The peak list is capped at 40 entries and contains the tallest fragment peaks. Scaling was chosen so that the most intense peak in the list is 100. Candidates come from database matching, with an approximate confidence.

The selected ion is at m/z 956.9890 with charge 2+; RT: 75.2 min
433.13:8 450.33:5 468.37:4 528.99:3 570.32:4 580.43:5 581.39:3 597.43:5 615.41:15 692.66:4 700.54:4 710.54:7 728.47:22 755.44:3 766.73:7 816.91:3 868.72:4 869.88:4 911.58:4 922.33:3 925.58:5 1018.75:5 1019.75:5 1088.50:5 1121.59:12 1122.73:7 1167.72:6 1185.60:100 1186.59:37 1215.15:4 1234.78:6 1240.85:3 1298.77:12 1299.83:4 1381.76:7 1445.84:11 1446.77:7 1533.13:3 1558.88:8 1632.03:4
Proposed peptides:
- SPGIIFIPGYISTM[+15.9949]N[+0.9840]GTK - medium, 80%
- something unlisted - very low, 20%
Measured neutral mass: 1911.963 Da
Fragment annotation:
mz,ion
450.33,b5-H2O
468.37,b5
597.43,b6-H2O
615.41,b6
700.54,a7
710.54,b7-H2O
728.47,b7
755.44,y7
1088.50,y10
1167.72,y11-H2O
1185.60,y11
1186.59,y11 isotope
1298.77,y12
1299.83,y12 isotope
1445.84,y13
1446.77,y13 isotope
1558.88,y14

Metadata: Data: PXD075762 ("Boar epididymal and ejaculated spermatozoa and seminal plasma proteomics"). The material is from Sus scrofa domesticus. Conditions of this sample: strain: Pietrain; material: epididymal spermatozoa; health: mature fertile; fraction: gel band 14; extract: SDS extraction, SDS-PAGE in-gel tryptic digest. Cleavage enzyme: trypsin. Spectra were recorded on LTQ Orbitrap Velos using CID fragmentation. Fragment m/z values are accurate only to about 0.5.